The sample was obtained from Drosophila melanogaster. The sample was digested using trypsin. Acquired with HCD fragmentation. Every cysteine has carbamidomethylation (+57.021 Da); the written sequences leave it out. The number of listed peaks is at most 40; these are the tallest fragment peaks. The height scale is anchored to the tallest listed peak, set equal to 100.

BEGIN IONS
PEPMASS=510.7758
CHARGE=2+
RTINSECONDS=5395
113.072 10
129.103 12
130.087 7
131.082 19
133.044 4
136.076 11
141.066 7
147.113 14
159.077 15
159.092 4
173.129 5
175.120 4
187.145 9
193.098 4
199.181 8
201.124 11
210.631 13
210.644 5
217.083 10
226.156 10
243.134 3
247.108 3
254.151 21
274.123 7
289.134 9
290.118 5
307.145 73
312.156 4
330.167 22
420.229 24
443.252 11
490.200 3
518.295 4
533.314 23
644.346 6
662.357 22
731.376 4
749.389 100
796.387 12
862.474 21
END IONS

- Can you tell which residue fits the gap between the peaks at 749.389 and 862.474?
  The match is leucine or isoleucine (L/I): gap 113.085, residue mass 113.084.

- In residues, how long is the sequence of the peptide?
  Its length is 9 residues.

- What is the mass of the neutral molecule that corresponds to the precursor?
  Evaluating 2 × (m/z − 1.00728) gives 1019.537 Da.

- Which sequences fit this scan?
  GTISELICK
Reliability: 99%

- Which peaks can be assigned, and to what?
  y_1-H2O	129.103
y_1-NH3	130.087
a_2	131.082
Imm-C(cam)	133.044
b_2-H2O	141.066
y_1	147.113
b_2	159.077
internal IS-CO	173.129
internal IS	201.124
internal SE	217.083
internal EL	243.134
b_3-H2O	254.151
internal IC	274.123
y_2-H2O	289.134
y_2-NH3	290.118
y_2	307.145
internal ISE-H2O	312.156
internal ISE	330.167
y_3	420.229
internal ISEL	443.252
y_4	533.314
y_5-H2O	644.346
y_5	662.357
y_6-H2O	731.376
y_6	749.389
y_7	862.474

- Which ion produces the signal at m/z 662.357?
  m/z: 662.357 | Ion: y_5 | Description: the last 5 residues (ELICK), charge 1+

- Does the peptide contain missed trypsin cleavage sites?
  Missed cleavages: none.

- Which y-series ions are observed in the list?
  y1, y2, y3, y4, y5, y6 and y7.